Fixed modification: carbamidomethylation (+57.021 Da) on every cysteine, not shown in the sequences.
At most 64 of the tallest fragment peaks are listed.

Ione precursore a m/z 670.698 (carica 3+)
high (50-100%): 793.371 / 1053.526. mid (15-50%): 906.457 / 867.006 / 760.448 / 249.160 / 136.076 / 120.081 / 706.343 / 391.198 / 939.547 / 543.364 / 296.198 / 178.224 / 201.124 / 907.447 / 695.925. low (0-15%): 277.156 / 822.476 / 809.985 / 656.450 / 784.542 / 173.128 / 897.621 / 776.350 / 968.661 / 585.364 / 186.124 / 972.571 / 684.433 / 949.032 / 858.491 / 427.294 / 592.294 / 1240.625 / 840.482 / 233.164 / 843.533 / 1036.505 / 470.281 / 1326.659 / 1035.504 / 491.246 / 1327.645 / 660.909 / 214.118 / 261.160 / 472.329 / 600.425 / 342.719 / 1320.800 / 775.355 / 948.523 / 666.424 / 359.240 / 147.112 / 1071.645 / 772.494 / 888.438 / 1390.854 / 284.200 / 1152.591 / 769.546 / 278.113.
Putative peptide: VTLLSAVSSVFLSNTNTEK
Confidence: 99%
Close rivals: none in contention
Modifications: none
Calculated monoisotopic mass: 2009.0681 Da
Explained intensity: 49%
Precursor neutral mass: 2009.072 Da
Residues the ladder does not order: V1-T2, S5-A6, N16-E18
Ions assigned: 147.11 -> y1, 491.25 -> y4, 592.29 -> y5, 706.34 -> y6, 793.37 -> y7, 906.46 -> y8, 1053.53 -> y9, 1152.59 -> y10, 1326.66 -> y12, 201.12 -> b2, 427.29 -> b4, 585.36 -> b6, 684.43 -> b7, 858.49 -> b9, 775.36 -> y7-H2O, 776.35 -> y7-NH3, 888.44 -> y8-H2O, 1035.50 -> y9-H2O, 1036.51 -> y9-NH3, 296.20 -> b3-H2O, 666.42 -> b7-H2O, 840.48 -> b9-H2O, 939.55 -> b10-H2O, 173.13 -> a2, 233.16 -> int. FL-CO, 261.16 -> int. FL, 120.08 -> immonium F
Looks chimeric with: LYNVEATSYALLALLARK, charge 3, m/z 670.39; its peaks: 277.16 -> b2, 391.20 -> b3, 600.43 -> y5, 784.54 -> y7, 968.66 -> y9, 1390.85 -> y13

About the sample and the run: Enzymatic digestion was performed using trypsin. Instrument and fragmentation method: Orbitrap Fusion Lumos, HCD.